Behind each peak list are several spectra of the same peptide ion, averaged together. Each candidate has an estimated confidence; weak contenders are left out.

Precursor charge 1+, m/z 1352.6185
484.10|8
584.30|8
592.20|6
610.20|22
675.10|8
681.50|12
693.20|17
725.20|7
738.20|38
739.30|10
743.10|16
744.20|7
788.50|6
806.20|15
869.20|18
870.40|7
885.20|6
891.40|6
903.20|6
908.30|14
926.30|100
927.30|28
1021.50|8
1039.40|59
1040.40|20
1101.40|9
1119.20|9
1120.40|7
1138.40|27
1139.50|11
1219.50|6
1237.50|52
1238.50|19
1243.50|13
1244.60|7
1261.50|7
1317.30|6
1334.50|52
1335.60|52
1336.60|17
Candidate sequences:
#1 DVVIGMGAC[Carbamidomethyl]TDSK, high
Mods: carbamidomethylation on C9
Chemical formula: C54H93N15O21S2
Backbone bonds with an ion: 7 of 12
Residues the ladder does not order: G7-A8, C9-K13
Marked peaks: y9+ at 926.30, y10+ at 1039.40, precursor-NH3+ at 1335.60, precursor-H2O+ at 1334.50, y12+ at 1237.50, y7+ at 738.20, y9+ isotope at 927.30, y11+ at 1138.40, y5+ at 610.20, y10+ isotope at 1040.40, y12+ isotope at 1238.50, y8+ at 869.20, y9-H2O+ at 908.30, y11+ isotope at 1139.50, y7+ isotope at 739.30, b11-H2O+ at 1101.40, b8-H2O+ at 725.20

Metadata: Organism: Escherichia coli. Fragmentation used: CID. Fragment tolerance: 0.5 m/z.